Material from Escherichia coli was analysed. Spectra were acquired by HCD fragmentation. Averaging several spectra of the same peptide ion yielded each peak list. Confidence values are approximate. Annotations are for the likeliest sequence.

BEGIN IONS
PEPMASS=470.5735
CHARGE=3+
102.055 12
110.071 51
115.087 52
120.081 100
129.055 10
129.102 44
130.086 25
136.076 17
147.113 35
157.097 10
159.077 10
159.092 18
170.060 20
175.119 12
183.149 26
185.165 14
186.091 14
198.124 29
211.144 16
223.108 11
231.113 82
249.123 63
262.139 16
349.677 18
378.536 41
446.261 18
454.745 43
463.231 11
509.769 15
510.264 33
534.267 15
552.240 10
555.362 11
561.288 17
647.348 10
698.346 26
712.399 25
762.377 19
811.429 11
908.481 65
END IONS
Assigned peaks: 147.113 [y1]; 262.139 [y2]; 446.261 [y4]; 561.288 [y5]; 698.346 [y6]; 349.677 [y6 2+]; 811.429 [y7]; 908.481 [y8]; 454.745 [y8 2+]; 378.536 [y10 3+]; 129.102 [y1-H2O]; 130.086 [y1-NH3]; 509.769 [y9-H2O 2+]; 510.264 [y9-NH3 2+]; 102.055 [a1]; 249.123 [a2]; 183.149 [PL-CO internal]; 211.144 [PL internal]; 463.231 [PLHD internal]; 534.267 [PLHDA internal]; 647.348 [PLHDAL internal]; 110.071 [imm(H)]; 120.081 [imm(F)]
Best candidate: EFPQPLHDALDK
Certainty: confident
Modified residues: none
Molecular formula: C64H96N16O20
Theoretical neutral mass: 1408.6987 Da
Intensity explained: 66%
Bond coverage: 8 of 11